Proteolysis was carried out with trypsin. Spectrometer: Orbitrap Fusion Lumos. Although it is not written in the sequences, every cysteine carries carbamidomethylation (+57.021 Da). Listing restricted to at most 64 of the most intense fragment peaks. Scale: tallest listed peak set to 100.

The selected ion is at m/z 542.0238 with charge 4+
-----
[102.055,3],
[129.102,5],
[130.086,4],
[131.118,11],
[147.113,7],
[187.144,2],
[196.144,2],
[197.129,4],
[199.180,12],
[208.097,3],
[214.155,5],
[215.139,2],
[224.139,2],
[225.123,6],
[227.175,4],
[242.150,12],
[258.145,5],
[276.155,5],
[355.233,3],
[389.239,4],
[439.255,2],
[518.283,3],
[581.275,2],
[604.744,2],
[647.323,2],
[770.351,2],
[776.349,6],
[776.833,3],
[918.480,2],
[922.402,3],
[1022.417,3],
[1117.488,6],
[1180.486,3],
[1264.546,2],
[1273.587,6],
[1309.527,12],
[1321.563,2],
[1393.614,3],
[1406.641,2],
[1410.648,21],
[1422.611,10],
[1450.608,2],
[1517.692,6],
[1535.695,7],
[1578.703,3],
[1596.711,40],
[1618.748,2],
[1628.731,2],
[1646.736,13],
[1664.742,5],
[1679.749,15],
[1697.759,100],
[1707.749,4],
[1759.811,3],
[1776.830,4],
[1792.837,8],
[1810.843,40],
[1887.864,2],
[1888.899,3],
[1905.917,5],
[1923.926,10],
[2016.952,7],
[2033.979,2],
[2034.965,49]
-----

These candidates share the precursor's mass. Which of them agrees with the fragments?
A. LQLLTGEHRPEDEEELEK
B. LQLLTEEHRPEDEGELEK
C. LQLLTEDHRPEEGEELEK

Answer: A
b and y ion matches: 16 for A, 11 for B and 12 for C.

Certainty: 0.99
Matched peaks: 102.055 [imm(E)] | 129.102 [y1-18] | 130.086 [y1-17] | 147.113 [y1] | 187.144 [internal-LT-28] | 197.129 [internal-LT-18] | 199.180 [internal-LL-28] | 214.155 [a2] | 215.139 [internal-LT] | 224.139 [b2-18] | 225.123 [b2-17] | 227.175 [internal-LL] | 242.150 [b2] | 258.145 [y2-18] | 276.155 [y2] | 355.233 [b3] | 389.239 [y3] | 518.283 [y4] | 647.323 [y5] | 770.351 [y12^2] | 1117.488 [y9] | 1273.587 [y10] | 1393.614 [y11-17] | 1410.648 [y11] | 1578.703 [y13-18] | 1596.711 [y13] | 1679.749 [y14-18] | 1697.759 [y14] | 1759.811 [b15-17] | 1776.830 [b15] | 1792.837 [y15-18] | 1810.843 [y15] | 1905.917 [y16-18] | 1923.926 [y16] | 2033.979 [y17-18] | 2034.965 [y17-17]